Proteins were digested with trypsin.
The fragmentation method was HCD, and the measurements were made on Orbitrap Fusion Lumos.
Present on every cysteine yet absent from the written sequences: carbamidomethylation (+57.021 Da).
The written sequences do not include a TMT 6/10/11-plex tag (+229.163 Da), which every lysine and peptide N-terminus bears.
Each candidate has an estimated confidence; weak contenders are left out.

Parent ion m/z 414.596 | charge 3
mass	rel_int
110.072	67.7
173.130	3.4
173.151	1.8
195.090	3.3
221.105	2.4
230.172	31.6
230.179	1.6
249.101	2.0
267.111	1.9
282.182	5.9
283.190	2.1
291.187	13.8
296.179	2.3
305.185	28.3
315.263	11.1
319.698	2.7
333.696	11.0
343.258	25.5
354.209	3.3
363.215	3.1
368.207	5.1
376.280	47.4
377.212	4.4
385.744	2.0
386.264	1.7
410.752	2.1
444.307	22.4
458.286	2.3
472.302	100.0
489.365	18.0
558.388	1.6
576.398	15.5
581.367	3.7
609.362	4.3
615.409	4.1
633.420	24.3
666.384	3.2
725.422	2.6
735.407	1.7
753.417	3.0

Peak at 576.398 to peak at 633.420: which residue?
It works out to 57.022, which fits glycine (G) (residue mass 57.021).

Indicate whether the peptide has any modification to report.
Nope.

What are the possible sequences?
#1 LEHGSIK: high, 99%

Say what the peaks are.
  472.302 b(2)
  110.072 immonium H
  376.280 y(1)
  230.172 tag ion
  305.185 b(3)^2+
  343.258 b(1)
  633.420 y(4)
  444.307 a(2)
  489.365 y(2)
  576.398 y(3)
  315.263 a(1)
  333.696 b(4)^2+
  368.207 b(5)-18^2+
  377.212 b(5)^2+
  609.362 b(3)
  615.409 y(4)-18
  581.367 a(3)
  195.090 int. HG
  666.384 b(4)
  753.417 b(5)
  725.422 a(5)
  296.179 b(3)-18^2+
  385.744 y(5)^2+
  249.101 int. EH-18
  267.111 int. EH
  735.407 b(5)-18
  558.388 y(3)-18

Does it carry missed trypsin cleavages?
None.